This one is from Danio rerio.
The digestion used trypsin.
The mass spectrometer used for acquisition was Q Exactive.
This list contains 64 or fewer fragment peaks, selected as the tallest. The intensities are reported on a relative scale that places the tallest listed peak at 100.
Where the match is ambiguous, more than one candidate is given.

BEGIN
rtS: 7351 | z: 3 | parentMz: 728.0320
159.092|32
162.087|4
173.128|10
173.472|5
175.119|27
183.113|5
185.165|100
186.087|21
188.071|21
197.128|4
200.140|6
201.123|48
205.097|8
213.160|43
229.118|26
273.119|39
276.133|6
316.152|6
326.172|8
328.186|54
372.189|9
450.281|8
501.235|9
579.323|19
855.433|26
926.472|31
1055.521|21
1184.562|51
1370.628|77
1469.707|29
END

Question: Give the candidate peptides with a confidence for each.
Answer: VLDLSGQVWEEAFEEFKR, secure, 99%

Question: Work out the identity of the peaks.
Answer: 159.09: imm W; 173.13: internal LS-CO; 175.12: y1; 183.11: internal LS-H2O; 185.17: a2; 186.09: internal GQ; 201.12: internal LS; 213.16: b2; 229.12: internal LD; 273.12: internal SGQ; 316.15: internal DLS; 328.19: b3; 372.19: internal SGQV; 450.28: y3; 579.32: y4; 855.43: y6; 926.47: y7; 1055.52: y8; 1184.56: y9; 1370.63: y10; 1469.71: y11